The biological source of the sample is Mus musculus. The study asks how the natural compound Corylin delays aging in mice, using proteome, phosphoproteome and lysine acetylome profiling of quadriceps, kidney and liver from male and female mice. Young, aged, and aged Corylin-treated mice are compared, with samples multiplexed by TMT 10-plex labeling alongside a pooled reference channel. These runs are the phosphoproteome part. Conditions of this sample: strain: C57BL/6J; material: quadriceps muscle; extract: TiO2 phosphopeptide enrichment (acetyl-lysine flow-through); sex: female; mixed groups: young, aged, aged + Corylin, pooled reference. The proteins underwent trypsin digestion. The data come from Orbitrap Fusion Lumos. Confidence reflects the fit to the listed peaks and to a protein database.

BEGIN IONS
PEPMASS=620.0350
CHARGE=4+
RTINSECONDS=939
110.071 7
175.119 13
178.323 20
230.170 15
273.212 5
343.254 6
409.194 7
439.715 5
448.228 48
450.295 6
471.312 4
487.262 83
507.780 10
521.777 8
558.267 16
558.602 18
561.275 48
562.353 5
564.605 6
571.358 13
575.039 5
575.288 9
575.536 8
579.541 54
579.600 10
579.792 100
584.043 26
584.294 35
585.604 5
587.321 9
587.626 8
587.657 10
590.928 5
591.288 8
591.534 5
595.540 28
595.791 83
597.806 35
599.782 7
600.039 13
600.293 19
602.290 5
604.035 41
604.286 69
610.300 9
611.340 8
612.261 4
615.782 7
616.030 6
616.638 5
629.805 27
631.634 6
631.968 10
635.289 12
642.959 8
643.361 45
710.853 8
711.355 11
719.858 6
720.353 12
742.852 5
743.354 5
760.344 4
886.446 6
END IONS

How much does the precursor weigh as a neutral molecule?
By the relation M = (m/z − 1.00728) × 4, M is 2476.111 Da.

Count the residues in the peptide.
Residues: 20.

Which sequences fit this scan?
(+229.16)-LQGDGGERM(+15.99)S(+79.97)PEHRDPGSAR
Reliability: very strong, 99%

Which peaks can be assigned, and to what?
- imm. H, 110.071
- y1, 175.119
- tag ion, 230.170
- b1, 343.254
- internal-HRD, 409.194
- y8-17(2+), 439.715
- y8(2+), 448.228
- b2, 471.312
- y5, 487.262
- b8(2+), 521.777
- y10(2+), 561.275
- precursor-98(4+), 595.540
- y11-98(2+), 595.791
- y6, 602.290
- precursor-64(4+), 604.035
- precursor-64(4+) iso1, 604.286
- y16(3+), 612.261
- precursor-17(4+), 615.782
- precursor-17(4+) iso1, 616.030
- b10-98(2+), 629.805
- internal-PEHRD, 635.289
- b4, 643.361
- b12-98(2+), 742.852
- b12-98(2+) iso1, 743.354
- b7, 886.446

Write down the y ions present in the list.
y1, y5, y6, y8, y10 and y16.

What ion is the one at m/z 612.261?
The peak at m/z 612.261 is the ion y16(3+), which here means the last 16 residues (GGERMSPEHRDPGSAR), charge 3+.

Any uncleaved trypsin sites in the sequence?
2 missed: after R8 and R14.

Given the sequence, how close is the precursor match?
The calculated m/z is 620.0352, so the error is -0.3 ppm.